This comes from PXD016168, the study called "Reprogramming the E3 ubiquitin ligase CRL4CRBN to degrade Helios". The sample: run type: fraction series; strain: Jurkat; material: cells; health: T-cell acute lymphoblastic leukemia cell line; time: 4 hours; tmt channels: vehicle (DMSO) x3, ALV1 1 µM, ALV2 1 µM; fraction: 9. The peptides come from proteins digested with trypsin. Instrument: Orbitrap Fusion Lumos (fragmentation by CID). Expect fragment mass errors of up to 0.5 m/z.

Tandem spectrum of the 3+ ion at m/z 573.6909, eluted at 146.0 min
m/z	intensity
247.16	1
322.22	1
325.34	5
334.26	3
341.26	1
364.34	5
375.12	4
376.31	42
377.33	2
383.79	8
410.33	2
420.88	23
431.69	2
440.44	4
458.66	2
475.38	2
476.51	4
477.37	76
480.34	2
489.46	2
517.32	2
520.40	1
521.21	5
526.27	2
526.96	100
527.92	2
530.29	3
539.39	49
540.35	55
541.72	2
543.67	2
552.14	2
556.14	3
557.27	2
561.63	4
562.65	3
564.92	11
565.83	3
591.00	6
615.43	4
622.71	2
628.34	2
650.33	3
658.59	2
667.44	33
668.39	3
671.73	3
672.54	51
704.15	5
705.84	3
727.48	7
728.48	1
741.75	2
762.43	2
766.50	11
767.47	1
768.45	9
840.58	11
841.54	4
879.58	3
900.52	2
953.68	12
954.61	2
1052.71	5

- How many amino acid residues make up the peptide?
  Its length is 11 residues.

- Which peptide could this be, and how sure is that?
  (tmt)-GNINVILVQYK(tmt)
Confidence: 0.99

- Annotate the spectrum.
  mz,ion
334.26,y3²⁺
364.34,b5²⁺
376.31,y1
377.33,y1 13C
383.79,y4²⁺
420.88,b6²⁺
440.44,y5²⁺
477.37,b7²⁺
526.96,b8²⁺
539.39,y2
591.00,b9²⁺
667.44,y3
668.39,y3 13C
672.54,b10²⁺
727.48,b5
728.48,b5 13C
766.50,y4
767.47,y4 13C
840.58,b6
841.54,b6 13C
879.58,y5
953.68,b7
954.61,b7 13C
1052.71,b8